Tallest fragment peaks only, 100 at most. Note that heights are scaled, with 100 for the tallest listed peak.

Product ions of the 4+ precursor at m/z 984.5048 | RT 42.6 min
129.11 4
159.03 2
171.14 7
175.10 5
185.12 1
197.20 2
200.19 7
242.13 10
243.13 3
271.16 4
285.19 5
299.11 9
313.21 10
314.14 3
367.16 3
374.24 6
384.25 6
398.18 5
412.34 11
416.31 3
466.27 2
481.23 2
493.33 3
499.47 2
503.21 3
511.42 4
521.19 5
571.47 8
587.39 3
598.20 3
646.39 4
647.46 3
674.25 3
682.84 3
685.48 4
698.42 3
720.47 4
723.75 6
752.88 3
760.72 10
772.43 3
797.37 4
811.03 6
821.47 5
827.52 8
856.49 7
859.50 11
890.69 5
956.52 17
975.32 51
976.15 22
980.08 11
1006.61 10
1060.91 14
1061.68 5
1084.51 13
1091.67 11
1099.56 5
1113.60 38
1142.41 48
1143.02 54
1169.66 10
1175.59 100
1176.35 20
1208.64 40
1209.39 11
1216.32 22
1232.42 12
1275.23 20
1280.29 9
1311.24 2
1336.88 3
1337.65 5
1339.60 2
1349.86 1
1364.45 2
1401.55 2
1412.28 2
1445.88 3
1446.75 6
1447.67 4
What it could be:
- IGAAVVSSAYSQEIKPGSFHQEELPDRHLNEEIRK (almost certain)
Modified residues: none
Calculated mass: 3933.9973 Da
Matched intensity: 48%
Cleavages seen: 15 of 34
From protein: Centrosome-associated protein ALMS1 (Alms1, Q8K4E0)
Location: 420-454
Organism: Mus musculus
Precursor neutral mass: 3933.990 Da
Order not fixed by the main ion series: I1-G2, Y10-Q12, P16-E23, L24-N30, I33-K35
Peak assignments:
| m/z | ion |
|---|---|
| 1175.59 | y(30)+++ |
| 1142.41 | y(29)+++ |
| 1208.64 | b(23)++ or y(31)+++ |
| 1113.60 | y(28)+++ |
| 1216.32 | y(20)++ |
| 1060.91 | y(26)+++ |
| 1084.51 | y(27)+++ |
| 1232.42 | y(32)+++ |
| 412.34 | b(5) |
| 980.08 | precursor-H2O++++ |
| 242.13 | b(3) |
| 313.21 | b(4) |
| 760.72 | y(12)++ |
| 1169.66 | y(30)-H2O+++ or y(30)-NH3+++ |
| 1280.29 | y(21)++ |
| 171.14 | b(2) |
| 129.11 | y(1)-H2O |
| 511.42 | b(6) |
| 685.48 | b(8) |
| 1336.88 | y(22)++ |
| 493.33 | b(6)-H2O |
| 416.31 | y(3) |
| 674.25 | y(5) |
| 1401.55 | y(23)++ |

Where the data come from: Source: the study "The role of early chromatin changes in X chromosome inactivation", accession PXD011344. The sample material stems from Mus musculus. Experimental condition: strain: TX1072 female embryonic stem cell line or derived clone; material: embryonic stem cell nuclear extract; extract: anti-FLAG immunoprecipitation, on-bead digest. The peptides come from proteins digested with trypsin. Instrument and fragmentation method: Orbitrap Fusion, HCD. MS2 resolution: low (0.5 m/z tolerance).